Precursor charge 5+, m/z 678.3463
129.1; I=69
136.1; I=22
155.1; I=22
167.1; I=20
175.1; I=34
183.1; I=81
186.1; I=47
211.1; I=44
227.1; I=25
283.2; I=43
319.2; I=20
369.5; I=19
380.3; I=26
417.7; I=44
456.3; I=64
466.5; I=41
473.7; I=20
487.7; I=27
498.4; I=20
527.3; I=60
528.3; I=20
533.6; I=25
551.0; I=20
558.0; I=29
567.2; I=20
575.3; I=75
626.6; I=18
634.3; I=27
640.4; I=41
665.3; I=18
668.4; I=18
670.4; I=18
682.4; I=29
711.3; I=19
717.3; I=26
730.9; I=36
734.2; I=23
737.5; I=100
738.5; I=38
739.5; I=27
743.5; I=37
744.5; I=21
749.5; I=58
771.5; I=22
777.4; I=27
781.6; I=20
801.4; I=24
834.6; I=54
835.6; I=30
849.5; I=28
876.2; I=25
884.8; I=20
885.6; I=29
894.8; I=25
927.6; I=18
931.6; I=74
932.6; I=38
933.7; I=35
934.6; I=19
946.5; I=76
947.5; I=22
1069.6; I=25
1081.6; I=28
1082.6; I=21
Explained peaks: no assignments
Peptide: not identified

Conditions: Sample source (organism): Mus musculus. Measured on Orbitrap Fusion Lumos. Fragment tolerance: 0.5 m/z.